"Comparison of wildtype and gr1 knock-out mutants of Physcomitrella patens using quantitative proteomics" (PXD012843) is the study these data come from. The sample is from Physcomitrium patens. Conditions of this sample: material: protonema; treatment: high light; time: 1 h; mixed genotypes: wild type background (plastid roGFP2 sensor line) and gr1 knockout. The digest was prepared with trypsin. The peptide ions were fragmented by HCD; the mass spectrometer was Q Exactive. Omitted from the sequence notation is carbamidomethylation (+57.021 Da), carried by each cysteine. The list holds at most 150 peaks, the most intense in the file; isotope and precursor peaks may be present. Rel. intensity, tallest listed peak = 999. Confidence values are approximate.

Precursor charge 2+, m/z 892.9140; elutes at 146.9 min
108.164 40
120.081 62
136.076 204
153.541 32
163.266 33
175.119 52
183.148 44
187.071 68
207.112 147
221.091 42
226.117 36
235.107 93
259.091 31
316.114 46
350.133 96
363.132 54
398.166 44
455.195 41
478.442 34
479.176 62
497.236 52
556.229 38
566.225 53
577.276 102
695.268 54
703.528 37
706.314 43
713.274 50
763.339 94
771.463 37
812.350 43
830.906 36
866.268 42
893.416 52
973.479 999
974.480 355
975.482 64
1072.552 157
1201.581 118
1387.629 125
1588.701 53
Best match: SFYGEEVPIGELCER
Estimated confidence: very high
Other possibilities: none
PTMs: only the fixed ones; Bond coverage: 10 of 14; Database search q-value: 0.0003; Neutral mass: 1783.813 Da; Order not shown by the fragments: S1-F2, P8-I9, L12-E14
Interpreted peaks:
- y8, 973.479
- y8 isotope, 974.480
- imm(Y), 136.076
- y9, 1072.552
- a2, 207.112
- y12, 1387.629
- y10, 1201.581
- y4, 577.276
- internal-YGE, 350.133
- y6, 763.339
- b2, 235.107
- internal-GE, 187.071
- y8 2nd isotope, 975.482
- internal-YGEE, 479.176
- imm(F), 120.081
- b6-H2O, 695.268
- b5-H2O, 566.225
- y1, 175.119
- b6, 713.274
- internal-GEE, 316.114
- b3, 398.166
- b7, 812.350
- y5, 706.314
- internal-YG, 221.091
- b4, 455.195
- internal-EE, 259.091